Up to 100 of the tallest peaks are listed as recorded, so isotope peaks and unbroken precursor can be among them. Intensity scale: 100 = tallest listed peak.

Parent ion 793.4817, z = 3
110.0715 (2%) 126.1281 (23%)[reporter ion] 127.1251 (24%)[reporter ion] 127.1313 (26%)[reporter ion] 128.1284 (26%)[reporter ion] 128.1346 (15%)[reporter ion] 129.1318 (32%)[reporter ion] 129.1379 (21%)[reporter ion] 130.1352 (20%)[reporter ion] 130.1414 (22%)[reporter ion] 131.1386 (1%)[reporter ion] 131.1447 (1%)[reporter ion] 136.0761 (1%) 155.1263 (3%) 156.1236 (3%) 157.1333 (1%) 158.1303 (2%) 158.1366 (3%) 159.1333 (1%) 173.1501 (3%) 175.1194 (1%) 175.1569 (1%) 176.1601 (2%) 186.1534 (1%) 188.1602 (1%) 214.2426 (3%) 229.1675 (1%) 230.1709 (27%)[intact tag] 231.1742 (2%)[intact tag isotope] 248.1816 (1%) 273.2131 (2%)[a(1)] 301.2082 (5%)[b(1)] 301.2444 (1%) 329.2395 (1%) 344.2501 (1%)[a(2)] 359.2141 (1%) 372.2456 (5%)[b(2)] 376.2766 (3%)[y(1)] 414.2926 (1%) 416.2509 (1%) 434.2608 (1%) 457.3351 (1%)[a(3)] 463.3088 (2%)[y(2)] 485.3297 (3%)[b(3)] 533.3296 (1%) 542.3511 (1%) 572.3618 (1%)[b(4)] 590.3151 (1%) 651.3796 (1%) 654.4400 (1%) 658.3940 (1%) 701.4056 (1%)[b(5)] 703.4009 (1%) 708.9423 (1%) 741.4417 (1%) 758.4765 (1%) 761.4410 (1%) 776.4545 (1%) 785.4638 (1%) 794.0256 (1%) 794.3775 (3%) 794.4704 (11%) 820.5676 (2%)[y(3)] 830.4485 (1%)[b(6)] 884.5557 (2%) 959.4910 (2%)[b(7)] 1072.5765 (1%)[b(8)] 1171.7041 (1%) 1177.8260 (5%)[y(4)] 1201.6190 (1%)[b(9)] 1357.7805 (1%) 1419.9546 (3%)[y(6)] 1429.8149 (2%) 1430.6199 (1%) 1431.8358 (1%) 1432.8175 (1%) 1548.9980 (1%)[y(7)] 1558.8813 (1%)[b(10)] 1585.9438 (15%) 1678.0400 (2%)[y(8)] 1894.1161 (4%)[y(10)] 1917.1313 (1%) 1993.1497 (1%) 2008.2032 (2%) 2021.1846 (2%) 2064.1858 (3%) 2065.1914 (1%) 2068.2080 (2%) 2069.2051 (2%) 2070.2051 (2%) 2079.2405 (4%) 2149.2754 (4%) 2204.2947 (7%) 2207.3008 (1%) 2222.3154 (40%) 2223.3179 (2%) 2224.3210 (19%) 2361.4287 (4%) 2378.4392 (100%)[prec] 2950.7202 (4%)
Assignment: (+229.16)-AALSEEELEK(+229.16)K(+229.16)SK(+229.16) (confidence 90%)
Calculated monoisotopic mass: 2377.4240 Da | Precursor error: -0.3 ppm | Share of listed intensity explained: 68% | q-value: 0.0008 | Source protein: Eukaryotic translation initiation factor 4 gamma 1 (EIF4G1, Q04637) | Taxon: Homo sapiens | Order not fixed by the main ion series: none

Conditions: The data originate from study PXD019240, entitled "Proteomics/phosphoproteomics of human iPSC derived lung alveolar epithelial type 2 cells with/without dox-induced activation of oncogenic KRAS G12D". The sample material stems from Homo sapiens. Tryptic digestion, TMT 10-plex labelling of eight samples, pooling, basic reversed-phase HPLC into 12 fractions; each fraction analysed directly for proteome and after phosphopeptide enrichment; HCD on Q Exactive HF-X; MaxQuant/Andromeda peak lists. Conditions of this sample: strain: iPSC line with NKX2-1 GFP and SFTPC tdTomato reporters; material: iPSC-derived alveolar epithelial type 2 cells; genotype: doxycycline-inducible KRAS G12D in AAVS1; extract: whole proteome; tmt mix: doxycycline vs vehicle. Enzyme used for proteolysis: trypsin. MS instrument: Q Exactive HF-X. Fragment m/z values are singly charged equivalents where a charge could be assigned, and as recorded otherwise.